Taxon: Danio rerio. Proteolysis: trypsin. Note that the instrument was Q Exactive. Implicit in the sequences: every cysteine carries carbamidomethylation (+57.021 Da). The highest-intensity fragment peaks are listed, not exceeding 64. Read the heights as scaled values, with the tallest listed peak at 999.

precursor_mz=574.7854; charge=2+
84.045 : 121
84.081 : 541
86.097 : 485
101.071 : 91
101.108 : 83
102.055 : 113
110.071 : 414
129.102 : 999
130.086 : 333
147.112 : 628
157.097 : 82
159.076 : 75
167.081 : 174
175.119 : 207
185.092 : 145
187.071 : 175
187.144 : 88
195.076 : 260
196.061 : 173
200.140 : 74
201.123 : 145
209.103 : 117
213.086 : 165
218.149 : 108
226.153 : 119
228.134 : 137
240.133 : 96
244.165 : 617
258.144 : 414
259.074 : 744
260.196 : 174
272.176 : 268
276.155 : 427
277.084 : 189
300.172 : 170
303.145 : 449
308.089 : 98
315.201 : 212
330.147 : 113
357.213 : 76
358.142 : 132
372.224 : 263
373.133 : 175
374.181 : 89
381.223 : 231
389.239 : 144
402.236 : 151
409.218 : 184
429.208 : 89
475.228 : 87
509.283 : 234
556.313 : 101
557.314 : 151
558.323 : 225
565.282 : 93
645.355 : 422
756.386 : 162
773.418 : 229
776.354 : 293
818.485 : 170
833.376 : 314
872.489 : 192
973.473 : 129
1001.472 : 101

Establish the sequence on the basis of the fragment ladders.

Given a precursor m/z of 574.7854 and a charge of 2+, the neutral mass equals 1147.556 Da.

From the C-terminus, the y series, with water plus one proton (19.018) as its origin:
y1 147.112: +128.094 = K
y2 244.165: +97.053 = P
y3 315.201: +71.036 = A
y4 402.236: +87.035 = S
y? 558.323: +156.087 = a gap that may be R, or G + V (this step gives no order)
y? 645.355: +87.032 = S
y? 773.418: +128.063 = Q
y? 872.489: +99.071 = V
From the last y ion up to MH+: 276.07 = a gap that may be E + M(+15.99) (this step gives no order)

Putting the steps together: [276.07]VQS[156.087]SAPK. This is not a full sequence.

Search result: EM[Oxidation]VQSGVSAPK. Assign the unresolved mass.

276.07 Da is EM[Oxidation], whose residues add up to 276.078.
156.087 Da is GV, whose residues add up to 156.090.
Its calculated mass is 1147.554 Da, and the precursor gives 1147.556.

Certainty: 99%
Identified fragments: 129.102 y1-H2O | 259.074 b2-H2O | 147.112 y1 | 244.165 y2 | 84.081 immonium K-NH3 | 645.355 y7 | 258.144 int(VSA) | 130.086 y1-NH3 | 773.418 y8 | 558.323 y6 | 315.201 y3 | 872.489 y9 | 277.084 b2 | 213.086 b2-CH4SO | 756.386 y8-NH3 | 402.236 y4 | 358.142 b3-H2O | 84.045 immonium E-H2O | 226.153 y2-H2O | 102.055 a1 | 240.133 int(VSA-H2O) | 101.071 immonium Q | 101.108 immonium K
Likely co-fragmented peptide: VREEFDGPAK (2+, m/z 574.29): 218.149 y2 | 372.224 y4 | 776.354 b6 | 833.376 b7 | 1001.472 b9